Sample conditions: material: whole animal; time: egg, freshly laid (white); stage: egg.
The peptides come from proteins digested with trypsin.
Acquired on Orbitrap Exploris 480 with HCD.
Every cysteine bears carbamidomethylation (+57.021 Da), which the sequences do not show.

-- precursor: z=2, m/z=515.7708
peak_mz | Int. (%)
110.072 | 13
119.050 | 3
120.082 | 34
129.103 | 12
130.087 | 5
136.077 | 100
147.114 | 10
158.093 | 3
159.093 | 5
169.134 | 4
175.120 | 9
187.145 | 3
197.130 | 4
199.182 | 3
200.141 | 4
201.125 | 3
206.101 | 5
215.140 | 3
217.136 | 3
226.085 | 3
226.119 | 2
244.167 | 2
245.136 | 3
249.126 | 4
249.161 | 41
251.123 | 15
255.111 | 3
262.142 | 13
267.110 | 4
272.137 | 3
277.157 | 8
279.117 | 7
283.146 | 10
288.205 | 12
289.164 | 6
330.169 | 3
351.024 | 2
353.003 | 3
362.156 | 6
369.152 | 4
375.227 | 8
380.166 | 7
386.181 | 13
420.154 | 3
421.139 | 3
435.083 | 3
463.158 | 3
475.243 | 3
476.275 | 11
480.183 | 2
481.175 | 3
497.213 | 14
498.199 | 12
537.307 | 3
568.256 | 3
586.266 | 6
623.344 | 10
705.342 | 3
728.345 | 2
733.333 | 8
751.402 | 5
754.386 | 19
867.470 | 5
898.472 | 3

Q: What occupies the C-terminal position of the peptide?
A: K = lysine.

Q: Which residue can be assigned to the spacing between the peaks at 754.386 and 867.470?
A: gap=113.084; residue=leucine or isoleucine (L/I); residue mass=113.084

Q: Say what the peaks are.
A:
147.114 y1
262.142 y2
375.227 y3
476.275 y4
623.344 y5
754.386 y6
867.470 y7
277.157 b2
129.103 y1-H2O
130.087 y1-NH3
249.161 a2
187.145 int TL-CO
197.130 int TL-H2O
215.140 int TL
217.136 int LM-CO
245.136 int LM
249.126 int FT
251.123 int MF-CO
279.117 int MF
330.169 int TLD
362.156 int MFT-H2O
380.166 int MFT
120.082 immonium F
136.077 immonium Y

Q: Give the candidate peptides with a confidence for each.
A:
1. YLMFTLDK: 99%

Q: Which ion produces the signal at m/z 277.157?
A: m/z 277.157 = b2; the first 2 residues (YL), charge 1+.

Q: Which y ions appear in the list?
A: y1, y2, y3, y4, y5, y6 and y7.

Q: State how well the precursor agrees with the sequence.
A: Expected m/z 515.7675; deviation +6.3 ppm.